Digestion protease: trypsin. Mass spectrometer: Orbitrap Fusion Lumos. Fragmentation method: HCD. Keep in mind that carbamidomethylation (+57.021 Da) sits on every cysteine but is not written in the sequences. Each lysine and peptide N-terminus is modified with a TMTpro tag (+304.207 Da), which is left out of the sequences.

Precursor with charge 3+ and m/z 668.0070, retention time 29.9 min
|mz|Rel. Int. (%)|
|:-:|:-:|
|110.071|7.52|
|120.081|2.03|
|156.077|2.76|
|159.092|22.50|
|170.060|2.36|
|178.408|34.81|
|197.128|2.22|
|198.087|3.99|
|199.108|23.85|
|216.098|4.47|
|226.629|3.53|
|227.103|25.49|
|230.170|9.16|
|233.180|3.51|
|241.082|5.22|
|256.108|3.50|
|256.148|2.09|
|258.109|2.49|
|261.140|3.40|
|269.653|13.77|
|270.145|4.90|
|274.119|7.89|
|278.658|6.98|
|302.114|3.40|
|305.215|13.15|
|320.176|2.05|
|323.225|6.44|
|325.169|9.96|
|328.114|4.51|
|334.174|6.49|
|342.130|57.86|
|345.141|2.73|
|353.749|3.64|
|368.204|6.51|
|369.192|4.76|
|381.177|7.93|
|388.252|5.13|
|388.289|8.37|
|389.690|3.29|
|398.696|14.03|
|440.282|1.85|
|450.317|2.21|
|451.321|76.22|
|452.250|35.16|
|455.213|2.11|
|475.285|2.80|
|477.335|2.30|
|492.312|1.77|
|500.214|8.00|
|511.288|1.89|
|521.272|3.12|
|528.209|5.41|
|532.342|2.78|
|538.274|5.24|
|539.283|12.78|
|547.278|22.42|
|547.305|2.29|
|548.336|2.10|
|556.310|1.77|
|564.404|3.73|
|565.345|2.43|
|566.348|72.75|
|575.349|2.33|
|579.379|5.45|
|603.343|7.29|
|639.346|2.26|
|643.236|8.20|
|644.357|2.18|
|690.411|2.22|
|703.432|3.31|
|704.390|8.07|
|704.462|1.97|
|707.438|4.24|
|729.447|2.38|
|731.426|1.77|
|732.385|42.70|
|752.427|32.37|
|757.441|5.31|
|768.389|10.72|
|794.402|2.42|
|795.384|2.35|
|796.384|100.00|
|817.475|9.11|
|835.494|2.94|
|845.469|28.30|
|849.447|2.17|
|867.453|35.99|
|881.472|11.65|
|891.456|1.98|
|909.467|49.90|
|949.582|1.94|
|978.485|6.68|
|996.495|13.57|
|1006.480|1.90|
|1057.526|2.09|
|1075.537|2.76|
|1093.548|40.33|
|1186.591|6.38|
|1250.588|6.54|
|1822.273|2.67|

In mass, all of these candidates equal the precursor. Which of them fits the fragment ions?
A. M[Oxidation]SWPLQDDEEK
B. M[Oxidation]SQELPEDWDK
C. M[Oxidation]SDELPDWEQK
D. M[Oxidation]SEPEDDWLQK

Candidate B.

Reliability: very high, 99%
Ions assigned: {"y(1)": 451.321, "y(2)": 566.348, "y(3)": 752.427, "y(4)": 867.453, "y(5)": 996.495, "y(6)": 1093.548, "y(6)^2": 547.278, "b(1)": 452.250, "b(2)": 539.283, "b(4)": 796.384, "b(5)": 909.467, "b(8)": 1250.588, "y(2)-18": 548.336, "y(3)-17^2": 368.204, "y(4)-18": 849.447, "y(5)-18": 978.485, "y(6)-18": 1075.537, "y(6)-18^2": 538.274, "b(2)-64": 475.285, "b(2)-18": 521.272, "b(3)-64": 603.343, "b(4)-64": 732.385, "b(5)-64": 845.469, "b(5)-18": 891.456, "b(8)-64": 1186.591, "a(2)": 511.288, "a(3)": 639.346, "a(4)": 768.389, "a(5)": 881.472, "int(SQ-18)": 198.087, "int(PE-28)": 199.108, "int(SQ)": 216.098, "int(PE)": 227.103, "int(QE)": 258.109, "int(DW-28)": 274.119, "int(DW)": 302.114, "int(PED)": 342.130, "int(SQE)": 345.141, "int(LPED)": 455.213, "int(PEDW)": 528.209, "int(PEDWD)": 643.236, "imm W": 159.092, "whole tag": 305.215}